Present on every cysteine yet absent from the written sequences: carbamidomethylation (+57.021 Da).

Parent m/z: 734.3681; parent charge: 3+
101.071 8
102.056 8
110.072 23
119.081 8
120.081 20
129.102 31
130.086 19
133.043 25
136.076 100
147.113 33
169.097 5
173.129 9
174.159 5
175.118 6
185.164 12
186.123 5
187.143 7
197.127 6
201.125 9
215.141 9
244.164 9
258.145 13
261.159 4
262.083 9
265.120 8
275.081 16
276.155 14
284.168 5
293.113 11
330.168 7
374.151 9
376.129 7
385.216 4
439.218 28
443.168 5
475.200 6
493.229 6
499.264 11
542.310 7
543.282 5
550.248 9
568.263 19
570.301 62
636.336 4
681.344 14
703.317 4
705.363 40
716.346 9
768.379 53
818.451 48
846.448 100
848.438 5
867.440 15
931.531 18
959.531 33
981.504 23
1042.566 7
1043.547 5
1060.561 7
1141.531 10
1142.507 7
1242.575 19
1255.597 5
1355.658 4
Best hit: RVENAYILTCNVSLEYEK [0.99]
Modified residues: only the fixed ones
Chemical formula: C96H153N25O32S
Calculated mass: 2200.0834 Da
Precursor error: -0.4 ppm
Share of listed intensity explained: 81%
Cleavages seen: 14 of 17
Protein match: T-complex protein 1 subunit zeta (Cct6a, F7ELS2)
Residues: 224-241
Stretches of unproven order: R1-E3, Y6-I7
Fragment matches:
y_1+: 147.113
y_2+: 276.155
y_3+: 439.218
y_4+: 568.263
y_5+: 681.344
y_6+: 768.379
y_7+: 867.440
y_8+: 981.504
y_9+: 1141.531
y_10+: 1242.575
y_11+: 1355.658
b_3+: 385.216
b_4+: 499.264
b_5+: 570.301
b_7+: 846.448
b_8+: 959.531
b_9+: 1060.561
y_1-H2O+: 129.102
y_1-NH3+: 130.086
y_2-H2O+: 258.145
y_4-H2O+: 550.248
b_2-NH3++: 120.081
b_6-NH3+: 716.346
b_9-H2O+: 1042.566
b_9-NH3+: 1043.547
a_7+: 818.451
SL-CO internal: 173.129
LT-CO internal: 187.143
LT-H2O internal: 197.127
SL internal: 201.125
LT internal: 215.141
EY-CO internal: 265.120
CN internal: 275.081
EY internal: 293.113
SLE internal: 330.168
CNV internal: 374.151
TCN internal: 376.129
TCNV internal: 475.200
SLEY internal: 493.229
imm(E): 102.056
imm(C(cam)): 133.043
imm(Y): 136.076

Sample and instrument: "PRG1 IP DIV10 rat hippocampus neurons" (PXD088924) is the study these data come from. Material from Rattus norvegicus was analysed. Recorded for this sample: material: primary hippocampal neurons, immunoprecipitate; time: 10 days in vitro. The protein sample was treated with trypsin for digestion. Mass spectrometer used: Q Exactive HF-X. Charge deconvolution was applied to those fragments whose charge was readable.